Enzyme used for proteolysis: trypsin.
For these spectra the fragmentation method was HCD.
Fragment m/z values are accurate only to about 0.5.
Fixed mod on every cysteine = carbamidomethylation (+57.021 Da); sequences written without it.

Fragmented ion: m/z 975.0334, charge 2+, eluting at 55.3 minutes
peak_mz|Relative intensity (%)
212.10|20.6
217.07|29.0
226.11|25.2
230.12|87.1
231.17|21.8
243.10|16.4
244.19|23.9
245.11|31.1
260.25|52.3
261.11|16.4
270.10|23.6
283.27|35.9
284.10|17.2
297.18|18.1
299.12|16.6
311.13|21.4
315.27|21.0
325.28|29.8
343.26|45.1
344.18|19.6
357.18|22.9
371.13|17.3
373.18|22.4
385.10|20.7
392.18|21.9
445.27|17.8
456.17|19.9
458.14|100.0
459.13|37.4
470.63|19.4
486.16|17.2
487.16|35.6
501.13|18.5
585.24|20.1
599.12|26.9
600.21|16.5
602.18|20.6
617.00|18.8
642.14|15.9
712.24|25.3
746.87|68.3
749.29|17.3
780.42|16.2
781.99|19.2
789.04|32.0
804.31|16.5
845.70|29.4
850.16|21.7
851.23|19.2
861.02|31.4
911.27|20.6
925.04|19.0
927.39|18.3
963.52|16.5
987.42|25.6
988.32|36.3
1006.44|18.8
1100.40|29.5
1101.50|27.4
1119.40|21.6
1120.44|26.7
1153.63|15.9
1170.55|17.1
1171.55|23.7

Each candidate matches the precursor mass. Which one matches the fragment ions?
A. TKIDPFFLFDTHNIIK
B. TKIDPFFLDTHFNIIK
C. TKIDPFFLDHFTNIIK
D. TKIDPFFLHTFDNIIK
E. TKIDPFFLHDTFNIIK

Candidate D: TKIDPFFLHTFDNIIK. Number of matched b and y ions: 12 for A, 12 for B, 12 for C, 15 for D and 13 for E.

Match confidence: 99%
Peaks accounted for:
  260.25 y2
  373.18 y3
  487.16 y4
  602.18 y5
  749.29 y6
  850.16 y7
  987.42 y8
  1100.40 y9
  746.87 y12 2+
  230.12 b2
  343.26 b3
  458.14 b4
  789.04 b13 2+
  243.10 y2-NH3
  585.24 y5-NH3
  212.10 b2-H2O
  325.28 b3-H2O
  315.27 a3
  459.13 b4 13C